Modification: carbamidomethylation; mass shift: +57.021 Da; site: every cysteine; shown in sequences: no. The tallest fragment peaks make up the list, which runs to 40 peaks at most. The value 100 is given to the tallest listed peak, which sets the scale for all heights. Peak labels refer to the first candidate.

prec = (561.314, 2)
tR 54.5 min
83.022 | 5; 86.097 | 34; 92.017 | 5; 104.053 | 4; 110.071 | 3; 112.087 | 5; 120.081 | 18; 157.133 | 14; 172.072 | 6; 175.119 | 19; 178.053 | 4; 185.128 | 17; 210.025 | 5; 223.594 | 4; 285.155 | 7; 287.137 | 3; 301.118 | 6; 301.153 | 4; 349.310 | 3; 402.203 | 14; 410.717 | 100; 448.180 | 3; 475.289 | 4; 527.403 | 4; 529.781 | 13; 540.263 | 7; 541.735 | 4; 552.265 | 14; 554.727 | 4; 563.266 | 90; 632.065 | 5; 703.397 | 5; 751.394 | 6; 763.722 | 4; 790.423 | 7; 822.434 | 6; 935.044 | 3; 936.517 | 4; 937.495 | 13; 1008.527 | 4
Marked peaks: 475.289 is y5 | 703.397 is y7 +EV | 790.423 is y8 +S | 937.495 is y9 +F | 1008.527 is y10 +A | 185.128 is b2 +LA | 157.133 is a2 | 86.097 is immonium L/I | 120.081 is immonium F
Proposed peptides:
- LAFSEVLASGK (prob. 99%)
Mods: none
Formula: C51H84N12O16
Calculated monoisotopic mass: 1120.6128 Da
Intensity explained: 24%
Bonds covered: 5 of 10
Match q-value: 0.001
From protein: Photosystem II assembly factor Ycf39 (ycf39, P74429)
Residues: 255-265
Taxon: Synechocystis sp.
Neutral mass: 1120.613 Da

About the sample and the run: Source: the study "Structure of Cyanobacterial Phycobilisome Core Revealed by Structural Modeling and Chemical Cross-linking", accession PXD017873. This sample is of Synechocystis sp. PCC 6803 substr. GT-S origin. Protein digestion was performed with trypsin. The instrument in this experiment was Q Exactive HF.